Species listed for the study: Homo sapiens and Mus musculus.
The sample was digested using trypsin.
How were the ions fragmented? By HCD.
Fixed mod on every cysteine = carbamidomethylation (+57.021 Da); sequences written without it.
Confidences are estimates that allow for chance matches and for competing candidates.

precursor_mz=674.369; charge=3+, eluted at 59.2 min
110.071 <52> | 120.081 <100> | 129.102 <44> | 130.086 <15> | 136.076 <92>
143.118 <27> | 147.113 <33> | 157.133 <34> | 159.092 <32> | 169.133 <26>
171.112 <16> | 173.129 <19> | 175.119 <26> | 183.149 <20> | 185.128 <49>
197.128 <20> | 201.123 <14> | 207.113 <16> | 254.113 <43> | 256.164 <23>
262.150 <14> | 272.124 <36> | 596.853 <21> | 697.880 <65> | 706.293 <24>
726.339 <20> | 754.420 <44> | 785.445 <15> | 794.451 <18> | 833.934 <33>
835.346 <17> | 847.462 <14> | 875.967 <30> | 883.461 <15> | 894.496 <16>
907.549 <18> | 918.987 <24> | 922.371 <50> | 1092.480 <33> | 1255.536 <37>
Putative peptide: LAAVDATMNQVLASRYGIK
Estimated confidence: good
Modifications: none
From protein: Protein disulfide-isomerase A6 (Pdia6, Q3TML0)
Residues: 222-240
Order not shown by the fragments: L1-A2, D5-V11, A13-I18
Peak assignments: y1 +K (147.113), y7 (794.451), y8 +L (907.549), y15²⁺ (833.934), y16²⁺ +V (883.461), y17²⁺ +A (918.987), b2 +LA (185.128), b3 +A (256.164), y1-H2O (129.102), y1-NH3 (130.086), a2 (157.133), imm Y (136.076)